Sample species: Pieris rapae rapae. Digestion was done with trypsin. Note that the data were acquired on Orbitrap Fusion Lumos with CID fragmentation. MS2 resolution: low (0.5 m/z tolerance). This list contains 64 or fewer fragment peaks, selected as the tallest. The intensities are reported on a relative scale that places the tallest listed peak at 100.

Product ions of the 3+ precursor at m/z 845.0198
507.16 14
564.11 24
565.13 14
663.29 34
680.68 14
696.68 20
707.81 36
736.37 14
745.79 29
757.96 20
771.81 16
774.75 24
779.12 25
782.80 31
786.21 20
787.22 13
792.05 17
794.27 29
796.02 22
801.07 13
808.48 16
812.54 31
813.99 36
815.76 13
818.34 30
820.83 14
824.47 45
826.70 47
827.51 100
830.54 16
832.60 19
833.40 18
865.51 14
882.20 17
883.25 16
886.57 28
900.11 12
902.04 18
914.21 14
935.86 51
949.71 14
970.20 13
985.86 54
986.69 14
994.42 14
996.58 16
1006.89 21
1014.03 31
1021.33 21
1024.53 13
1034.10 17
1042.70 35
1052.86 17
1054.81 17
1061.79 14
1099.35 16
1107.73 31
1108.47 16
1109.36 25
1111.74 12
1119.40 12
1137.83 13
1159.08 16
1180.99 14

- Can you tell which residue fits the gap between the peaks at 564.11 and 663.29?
  Taking the difference yields 99.18, in agreement with valine (V), residue mass 99.07.

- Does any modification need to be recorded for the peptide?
  Yes, specifically carbamidomethylation on C2 and carbamidomethylation on C3.

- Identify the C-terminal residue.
  K, lysine.

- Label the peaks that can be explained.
  507.16 y5, 564.11 y6, 663.29 y7, 914.21 y17++, 757.96 b12++, 886.57 b14++, 935.86 b15++, 985.86 b16++, 1014.03 b17++, 1042.70 b18++, 1107.73 b19++

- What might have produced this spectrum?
  1. DC(cam)C(cam)DRTDMTEMVQEVVGGMTAK, probability 0.99